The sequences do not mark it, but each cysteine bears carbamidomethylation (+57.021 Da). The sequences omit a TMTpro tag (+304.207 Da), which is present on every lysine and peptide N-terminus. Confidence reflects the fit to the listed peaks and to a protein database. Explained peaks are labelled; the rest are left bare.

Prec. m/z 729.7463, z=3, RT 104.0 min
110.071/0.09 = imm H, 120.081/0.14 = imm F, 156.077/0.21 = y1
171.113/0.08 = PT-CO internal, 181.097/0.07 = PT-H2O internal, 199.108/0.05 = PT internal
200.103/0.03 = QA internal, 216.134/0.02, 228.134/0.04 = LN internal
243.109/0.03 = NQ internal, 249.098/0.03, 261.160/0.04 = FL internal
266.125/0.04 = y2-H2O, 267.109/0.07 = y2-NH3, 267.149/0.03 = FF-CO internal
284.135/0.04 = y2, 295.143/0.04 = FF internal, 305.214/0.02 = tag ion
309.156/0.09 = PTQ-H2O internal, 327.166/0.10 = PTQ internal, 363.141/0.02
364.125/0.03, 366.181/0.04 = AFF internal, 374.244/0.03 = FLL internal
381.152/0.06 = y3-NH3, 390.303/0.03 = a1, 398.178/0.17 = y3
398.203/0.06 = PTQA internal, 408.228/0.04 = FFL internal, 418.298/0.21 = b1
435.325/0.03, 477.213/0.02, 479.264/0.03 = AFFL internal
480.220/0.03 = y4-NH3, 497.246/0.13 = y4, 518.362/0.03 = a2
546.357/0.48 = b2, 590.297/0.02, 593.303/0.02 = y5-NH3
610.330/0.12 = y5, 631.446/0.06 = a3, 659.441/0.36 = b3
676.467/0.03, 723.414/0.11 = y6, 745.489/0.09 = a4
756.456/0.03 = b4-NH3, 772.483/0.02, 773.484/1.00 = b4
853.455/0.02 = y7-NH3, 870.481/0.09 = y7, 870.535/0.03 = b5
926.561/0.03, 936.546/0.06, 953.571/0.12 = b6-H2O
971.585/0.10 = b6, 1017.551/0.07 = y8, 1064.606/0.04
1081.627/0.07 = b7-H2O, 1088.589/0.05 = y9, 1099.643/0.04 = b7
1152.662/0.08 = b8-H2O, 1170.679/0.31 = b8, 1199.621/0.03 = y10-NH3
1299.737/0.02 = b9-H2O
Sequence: LQLNPTQAFFLLVNQH
Est. probability: 99%
Monoisotopic mass: 2186.2173 Da
Measured neutral mass: 2186.217 Da
Specificity: one end was not made by the enzyme
Residues whose order the peaks leave open: none

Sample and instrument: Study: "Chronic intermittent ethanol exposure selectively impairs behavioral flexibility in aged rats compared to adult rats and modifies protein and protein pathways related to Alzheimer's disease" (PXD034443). Origin (species): Rattus norvegicus. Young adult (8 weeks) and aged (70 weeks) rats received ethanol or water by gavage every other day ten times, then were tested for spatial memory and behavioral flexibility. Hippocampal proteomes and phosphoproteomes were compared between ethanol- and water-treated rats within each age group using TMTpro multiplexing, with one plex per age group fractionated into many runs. Experimental condition: material: hippocampus; time: young adult (8 weeks old at start); tmt mix: ethanol gavage and water gavage rats; fraction: 24. Digestion was done with trypsin. Which instrument? Q Exactive HF.